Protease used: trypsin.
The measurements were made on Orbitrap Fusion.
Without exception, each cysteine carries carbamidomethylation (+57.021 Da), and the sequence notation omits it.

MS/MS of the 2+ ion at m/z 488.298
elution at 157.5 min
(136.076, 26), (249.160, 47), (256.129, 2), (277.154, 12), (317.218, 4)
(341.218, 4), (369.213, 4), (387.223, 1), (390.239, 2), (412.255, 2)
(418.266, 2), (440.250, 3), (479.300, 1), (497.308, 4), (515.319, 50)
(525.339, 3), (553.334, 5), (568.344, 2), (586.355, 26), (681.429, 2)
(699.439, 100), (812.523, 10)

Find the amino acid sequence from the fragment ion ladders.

Precursor at m/z 488.298 and 2+, hence neutral mass 974.581 Da.

The y ladder begins at 19.018 (water plus a proton) and is read from the C-terminus:
y 317.218: +298.200 = a stretch that the mass alone does not identify
y 418.266: +101.048 = T
y 515.319: +97.053 = P
y 586.355: +71.036 = A
y 699.439: +113.084 = L/I
y 812.523: +113.084 = L/I
Subtracting the last y ion from MH+: 163.07 = Y

b-ion series, N-terminus onward, starting at 1.007 (a proton):
b2 277.154: +276.147 = a gap (could be L/I + Y, in either order)
b3 390.239: +113.085 = L/I

Partial sequence: YLLAPT[298.200 Da]. Leu and Ile weigh the same, so both are written L.

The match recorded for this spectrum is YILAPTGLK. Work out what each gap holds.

GLK weighs 298.200, for the gap of 298.200.
The peptide's calculated mass is 974.580 Da.

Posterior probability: 99%
Ions assigned: 136.076 Imm-Y, 249.160 a(2), 256.129 int PTG, 277.154 b(2), 317.218 y(3), 341.218 y(7)-H2O²⁺, 369.213 int PTGL, 390.239 b(3), 418.266 y(4), 497.308 y(5)-H2O, 515.319 y(5), 568.344 y(6)-H2O, 586.355 y(6), 681.429 y(7)-H2O, 699.439 y(7), 812.523 y(8)